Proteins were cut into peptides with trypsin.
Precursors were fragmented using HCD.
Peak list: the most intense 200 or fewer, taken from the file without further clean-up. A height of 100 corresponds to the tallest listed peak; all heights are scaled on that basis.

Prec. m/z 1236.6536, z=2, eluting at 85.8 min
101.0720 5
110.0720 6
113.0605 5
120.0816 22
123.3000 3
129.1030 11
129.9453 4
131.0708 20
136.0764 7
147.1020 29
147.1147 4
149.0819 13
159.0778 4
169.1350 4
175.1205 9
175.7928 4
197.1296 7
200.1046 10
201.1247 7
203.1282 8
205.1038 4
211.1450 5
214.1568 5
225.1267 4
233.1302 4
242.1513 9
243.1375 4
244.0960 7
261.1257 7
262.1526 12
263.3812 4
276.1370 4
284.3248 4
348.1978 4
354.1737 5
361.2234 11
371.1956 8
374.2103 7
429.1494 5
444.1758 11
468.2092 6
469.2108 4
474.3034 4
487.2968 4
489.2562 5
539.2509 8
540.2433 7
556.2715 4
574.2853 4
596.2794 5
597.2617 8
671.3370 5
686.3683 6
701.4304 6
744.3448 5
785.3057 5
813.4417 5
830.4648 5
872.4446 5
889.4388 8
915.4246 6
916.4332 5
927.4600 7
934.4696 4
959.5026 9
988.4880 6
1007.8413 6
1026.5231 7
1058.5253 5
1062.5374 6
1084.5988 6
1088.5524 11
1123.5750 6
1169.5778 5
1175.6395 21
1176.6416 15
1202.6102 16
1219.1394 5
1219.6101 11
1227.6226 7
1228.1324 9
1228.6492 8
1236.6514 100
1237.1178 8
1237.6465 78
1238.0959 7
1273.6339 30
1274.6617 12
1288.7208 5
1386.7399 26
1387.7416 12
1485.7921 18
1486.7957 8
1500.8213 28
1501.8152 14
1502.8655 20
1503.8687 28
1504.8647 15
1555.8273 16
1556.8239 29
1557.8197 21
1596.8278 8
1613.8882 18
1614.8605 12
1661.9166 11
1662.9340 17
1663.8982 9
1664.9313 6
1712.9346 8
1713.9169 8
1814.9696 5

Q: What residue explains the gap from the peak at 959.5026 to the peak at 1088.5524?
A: The residue matching the gap of 129.0498 is glutamate (E), residue mass 129.0426.

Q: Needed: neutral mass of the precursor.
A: 2471.293 Da, where the mass equals 2 times (m/z − 1.00728).

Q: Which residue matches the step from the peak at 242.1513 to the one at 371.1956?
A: Subtraction gives 129.0443, which matches the residue mass of glutamate (E) (129.0426).

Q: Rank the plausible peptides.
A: QLENAGFVQVIANEEENLLVSR [probable, 90%]

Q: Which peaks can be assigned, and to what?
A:
* 101.0720 = a1
* 120.0816 = imm. F
* 175.1205 = y1
* 214.1568 = a2
* 225.1267 = b2-NH3
* 242.1513 = b2
* 262.1526 = y2
* 276.1370 = internal AGF
* 354.1737 = b3-NH3
* 361.2234 = y3
* 371.1956 = b3
* 444.1758 = internal ANEE
* 468.2092 = b4-NH3
* 469.2108 = b4-NH3 iso1
* 474.3034 = y4
* 539.2509 = b5-NH3
* 556.2715 = b5
* 596.2794 = b6-NH3
* 701.4304 = y6
* 813.4417 = y7-NH3
* 830.4648 = y7
* 959.5026 = y8
* 1088.5524 = y9
* 1202.6102 = y10
* 1227.6226 = prec-H2O++
* 1228.1324 = prec-H2O++ iso1
* 1236.6514 = prec++
* 1273.6339 = y11
* 1386.7399 = y12
* 1387.7416 = y12 iso1
* 1485.7921 = y13
* 1486.7957 = y13 iso1
* 1596.8278 = y14-NH3
* 1712.9346 = y15

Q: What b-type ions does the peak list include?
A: b2, b3 and b5.